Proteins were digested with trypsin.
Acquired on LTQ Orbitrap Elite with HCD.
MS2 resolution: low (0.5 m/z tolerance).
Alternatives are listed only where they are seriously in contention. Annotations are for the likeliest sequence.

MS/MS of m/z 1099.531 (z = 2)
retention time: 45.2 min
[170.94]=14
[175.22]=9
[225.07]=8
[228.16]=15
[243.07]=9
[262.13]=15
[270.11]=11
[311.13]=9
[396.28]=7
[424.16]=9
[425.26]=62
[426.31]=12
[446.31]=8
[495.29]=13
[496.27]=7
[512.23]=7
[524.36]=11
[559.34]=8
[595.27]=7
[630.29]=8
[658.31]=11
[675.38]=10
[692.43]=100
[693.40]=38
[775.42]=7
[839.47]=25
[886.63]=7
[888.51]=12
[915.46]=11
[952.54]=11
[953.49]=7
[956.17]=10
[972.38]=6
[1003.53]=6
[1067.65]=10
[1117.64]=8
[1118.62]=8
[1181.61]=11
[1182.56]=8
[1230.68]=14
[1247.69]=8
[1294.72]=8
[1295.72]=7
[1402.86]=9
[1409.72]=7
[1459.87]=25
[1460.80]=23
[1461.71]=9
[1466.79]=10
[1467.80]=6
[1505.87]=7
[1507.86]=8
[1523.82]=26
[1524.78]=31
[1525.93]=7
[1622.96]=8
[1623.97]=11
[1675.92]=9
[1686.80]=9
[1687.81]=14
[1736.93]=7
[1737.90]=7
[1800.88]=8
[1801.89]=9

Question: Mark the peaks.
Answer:
- y1, 175.22
- y2, 262.13
- y3, 425.26
- y4, 524.36
- y5, 595.27
- y6, 692.43
- y7, 839.47
- y8, 952.54
- y9, 1067.65
- y10, 1181.61
- y11, 1294.72
- y12, 1409.72
- y13, 1466.79
- y14, 1523.82
- y15, 1686.80
- y16, 1800.88
- b3, 270.11
- b5, 512.23
- b6, 675.38
- y14-H2O, 1505.87
- y17-H2O++, 956.17
- b5-NH3, 495.29
- b6-NH3, 658.31
- b9-H2O, 886.63
- y3 iso1, 426.31
- y6 iso1, 693.40
- y8 iso1, 953.49
- y10 iso1, 1182.56
- y11 iso1, 1295.72
- y13 iso1, 1467.80
- y16 iso1, 1801.89

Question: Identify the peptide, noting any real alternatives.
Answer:
- GLVQNYGGDLNDLM[Oxidation]PAVYSR, 0.99

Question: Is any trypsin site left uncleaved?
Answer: Missed sites: 0.

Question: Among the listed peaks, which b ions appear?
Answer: b3, b5 and b6.

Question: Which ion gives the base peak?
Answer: The ion y6 accounts for m/z 692.43: the last 6 residues (PAVYSR), charge 1+.

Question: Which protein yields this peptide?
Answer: cellulase (Ccel_2162, B8I471, Ruminiclostridium cellulolyticum), residues 281 to 300.